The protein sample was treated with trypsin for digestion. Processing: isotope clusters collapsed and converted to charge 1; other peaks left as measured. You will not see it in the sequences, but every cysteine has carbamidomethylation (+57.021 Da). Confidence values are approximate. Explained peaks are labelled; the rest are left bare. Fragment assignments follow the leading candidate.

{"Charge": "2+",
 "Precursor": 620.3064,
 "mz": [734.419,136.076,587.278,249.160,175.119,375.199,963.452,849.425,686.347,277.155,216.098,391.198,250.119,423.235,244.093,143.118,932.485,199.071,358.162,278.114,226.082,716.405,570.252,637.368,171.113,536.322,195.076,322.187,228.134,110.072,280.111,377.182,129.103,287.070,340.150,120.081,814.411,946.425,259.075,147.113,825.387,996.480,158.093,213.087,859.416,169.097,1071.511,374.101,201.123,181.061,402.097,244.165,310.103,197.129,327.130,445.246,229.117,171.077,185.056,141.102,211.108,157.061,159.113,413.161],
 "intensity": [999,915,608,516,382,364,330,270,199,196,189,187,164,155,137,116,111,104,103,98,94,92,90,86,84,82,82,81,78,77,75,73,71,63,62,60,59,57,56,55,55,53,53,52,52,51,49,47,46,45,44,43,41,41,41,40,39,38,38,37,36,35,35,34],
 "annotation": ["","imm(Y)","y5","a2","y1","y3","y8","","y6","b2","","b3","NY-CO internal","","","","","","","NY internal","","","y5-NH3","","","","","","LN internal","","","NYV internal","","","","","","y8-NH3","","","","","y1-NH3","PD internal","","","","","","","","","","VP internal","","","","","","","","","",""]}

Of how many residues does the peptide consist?
It contains 10 residues.

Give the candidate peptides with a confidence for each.
  YLNYVPDAER - 99%

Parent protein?
1-acylglycerol-3-phosphate O-acyltransferase ABHD5 (LOC118265834, A0A9R0DQ66, Spodoptera frugiperda), residues 255 to 264; it is shared, with other genes numbering 1.

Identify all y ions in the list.
y1, y3, y5, y6 and y8.